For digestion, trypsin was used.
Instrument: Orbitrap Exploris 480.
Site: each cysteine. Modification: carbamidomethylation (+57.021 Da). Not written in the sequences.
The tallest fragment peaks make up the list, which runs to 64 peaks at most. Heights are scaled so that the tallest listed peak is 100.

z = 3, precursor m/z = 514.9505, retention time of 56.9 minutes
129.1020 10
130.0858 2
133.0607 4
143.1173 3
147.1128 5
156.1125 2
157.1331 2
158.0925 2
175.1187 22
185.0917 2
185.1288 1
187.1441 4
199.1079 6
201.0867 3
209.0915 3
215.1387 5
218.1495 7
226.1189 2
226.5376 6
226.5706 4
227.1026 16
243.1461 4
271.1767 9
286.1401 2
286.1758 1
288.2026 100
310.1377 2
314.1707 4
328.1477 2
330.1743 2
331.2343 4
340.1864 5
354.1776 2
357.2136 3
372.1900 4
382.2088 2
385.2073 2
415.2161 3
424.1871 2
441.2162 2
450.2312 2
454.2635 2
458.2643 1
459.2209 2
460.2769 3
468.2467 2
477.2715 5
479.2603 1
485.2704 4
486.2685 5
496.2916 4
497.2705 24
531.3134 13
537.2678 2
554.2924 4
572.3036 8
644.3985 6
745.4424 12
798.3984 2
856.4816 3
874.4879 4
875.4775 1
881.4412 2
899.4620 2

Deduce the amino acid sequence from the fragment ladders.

The precursor, m/z 514.9505 with charge state 3+, has neutral mass 1541.830 Da.

The y ions, taken from the C-terminus, build up from water plus a proton (19.018):
y1 147.1128: +128.0950 = K
y2 218.1495: +71.0367 = A
y3 331.2343: +113.0848 = L/I
y4 460.2769: +129.0426 = E
y5 531.3134: +71.0365 = A
y6 644.3985: +113.0851 = L/I
y7 745.4424: +101.0439 = T
y8 874.4879: +129.0455 = E
From the final y ion to the full peptide (MH+): 668.35 = a gap of unknown composition

b ions: N-terminus first, starting mass one proton (1.007):
b2 243.1461: +242.1388 = a gap (could be E + L/I, or K + N, in either order)
b3 372.1900: +129.0439 = E
b4 485.2704: +113.0804 = L/I
b5 572.3036: +87.0332 = S
b7 798.3984: +226.0948 = a gap (could be E + P, in either order)

Given the precursor mass, the b ion at 572.3036 and the y ion at 874.4879 break bonds that are 97.05 apart: P

Partial sequence: [242.1388]ELSPETLAELAK. Read L as L or I.

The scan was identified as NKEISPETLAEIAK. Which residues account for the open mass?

- NK: calculated 242.138, observed 242.1388
The peptide's calculated mass is 1541.830 Da.

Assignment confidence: almost certain
Marked peaks: y1 (147.1128) | y2 (218.1495) | y3 (331.2343) | y4 (460.2769) | y5 (531.3134) | y6 (644.3985) | y7 (745.4424) | y8 (874.4879) | y9^2 (486.2685) | b2 (243.1461) | b3 (372.1900) | b4 (485.2704) | b5 (572.3036) | b7 (798.3984) | b8^2 (450.2312) | y1-H2O (129.1020) | y1-NH3 (130.0858) | y8-H2O (856.4816) | y9-H2O^2 (477.2715) | b2-NH3 (226.1189) | b3-H2O (354.1776) | b4-NH3 (468.2467) | b5-H2O (554.2924) | b8-H2O (881.4412) | b8-H2O^2 (441.2162) | int TLA (286.1758) | int PET-H2O (310.1377) | int LAE (314.1707) | int PET (328.1477) | int AEIA (385.2073) | int ETLA (415.2161) | int KEIS (458.2643)